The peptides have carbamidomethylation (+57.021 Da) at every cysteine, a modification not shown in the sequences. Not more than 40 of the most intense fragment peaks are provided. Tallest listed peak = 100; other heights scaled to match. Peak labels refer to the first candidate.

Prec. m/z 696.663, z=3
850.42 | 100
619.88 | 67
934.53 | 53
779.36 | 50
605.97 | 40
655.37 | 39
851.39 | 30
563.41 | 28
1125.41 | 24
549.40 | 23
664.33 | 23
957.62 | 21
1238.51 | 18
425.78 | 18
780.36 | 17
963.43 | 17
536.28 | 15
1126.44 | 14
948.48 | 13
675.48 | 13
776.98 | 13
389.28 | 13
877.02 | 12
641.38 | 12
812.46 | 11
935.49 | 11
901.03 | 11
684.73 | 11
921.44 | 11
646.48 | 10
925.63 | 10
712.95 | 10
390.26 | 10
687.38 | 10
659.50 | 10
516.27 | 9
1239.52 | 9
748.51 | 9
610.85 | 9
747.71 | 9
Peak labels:
mz,ion
389.28,y3
536.28,y4
664.33,y5
779.36,y6
850.42,y7
425.78,y7^2
963.43,y8
812.46,y13^2
877.02,y14^2
934.53,y15^2
1125.41,b9
563.41,b9^2
1238.51,b10
619.88,b10^2
655.37,b11^2
712.95,b12^2
776.98,b13^2
901.03,b15^2
957.62,b16^2
610.85,b10-18^2
646.48,b11-18^2
948.48,b16-18^2
780.36,y6 iso1
851.39,y7 iso1
1126.44,b9 iso1
1239.52,b10 iso1
Suggested sequence: GYDEEIRDFLADQM[+15.9949]TLR
Confidence: 99%
Next best: none
Modifications: oxidation on M14; Molecular formula: C89H138N24O32S; Theoretical neutral mass: 2086.9630 Da; Share of listed intensity explained: 78%; Bonds covered: 11 of 16; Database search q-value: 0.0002; Measured neutral mass: 2086.967 Da

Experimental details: The biological material was derived from Ceratopteris richardii. Experimental condition: run type: fraction series; material: frond extract; extract: native extract, size exclusion chromatography. Protease used: trypsin. Instrument = Orbitrap Fusion. Expect fragment mass errors of up to 0.5 m/z.